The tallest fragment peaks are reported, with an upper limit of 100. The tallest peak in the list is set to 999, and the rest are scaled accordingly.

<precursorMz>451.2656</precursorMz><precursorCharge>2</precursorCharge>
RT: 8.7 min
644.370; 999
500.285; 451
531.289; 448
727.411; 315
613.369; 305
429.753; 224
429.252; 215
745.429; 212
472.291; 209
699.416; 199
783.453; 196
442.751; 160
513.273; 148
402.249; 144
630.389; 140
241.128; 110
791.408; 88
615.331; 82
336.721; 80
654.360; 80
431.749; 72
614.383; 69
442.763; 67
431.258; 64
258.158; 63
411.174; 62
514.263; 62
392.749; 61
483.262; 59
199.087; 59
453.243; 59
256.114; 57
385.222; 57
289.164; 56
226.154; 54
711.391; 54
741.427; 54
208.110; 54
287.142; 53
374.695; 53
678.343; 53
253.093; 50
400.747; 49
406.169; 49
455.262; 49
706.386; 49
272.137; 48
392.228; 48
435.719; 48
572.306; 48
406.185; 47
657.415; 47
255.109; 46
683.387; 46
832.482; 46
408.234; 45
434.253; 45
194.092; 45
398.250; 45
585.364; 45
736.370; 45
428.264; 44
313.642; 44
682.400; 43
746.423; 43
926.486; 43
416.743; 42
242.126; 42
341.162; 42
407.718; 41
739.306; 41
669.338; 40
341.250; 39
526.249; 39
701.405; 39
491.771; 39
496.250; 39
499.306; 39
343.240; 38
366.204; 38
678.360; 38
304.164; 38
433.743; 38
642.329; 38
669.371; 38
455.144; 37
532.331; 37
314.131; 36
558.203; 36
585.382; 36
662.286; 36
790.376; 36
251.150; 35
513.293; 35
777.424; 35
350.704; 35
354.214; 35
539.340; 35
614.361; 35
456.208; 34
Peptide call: TRIELNR
How sure: 0.90
Close rivals: -
PTMs: none
Formula: C37H68N14O12
Calculated monoisotopic mass: 900.5141 Da
Precursor mass error: +2.8 ppm
Matched intensity: 49%
Observed mass: 900.517 Da
Order not fixed by the main ion series: none
Fragment matches: 241.13 (b2-NH3); 258.16 (b2); 272.14 (y2-NH3); 289.16 (y2); 343.24 (a3); 354.21 (b3-NH3); 385.22 (y3-NH3); 392.23 (y6-NH3^2); 400.75 (y6^2); 402.25 (y3); 442.75 (parent-NH3^2); 472.29 (a4); 483.26 (b4-NH3); 500.29 (b4); 513.27 (y4-H2O); 514.26 (y4-NH3); 531.29 (y4); 613.37 (b5); 644.37 (y5); 699.42 (a6); 727.41 (b6); 783.45 (y6-NH3)

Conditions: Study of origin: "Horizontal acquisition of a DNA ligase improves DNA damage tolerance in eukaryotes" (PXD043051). The sample was taken from Adineta vaga. Experimental condition: material: whole animal soluble protein extract. Cleaved with trypsin. For these measurements the instrument was timsTOF Pro.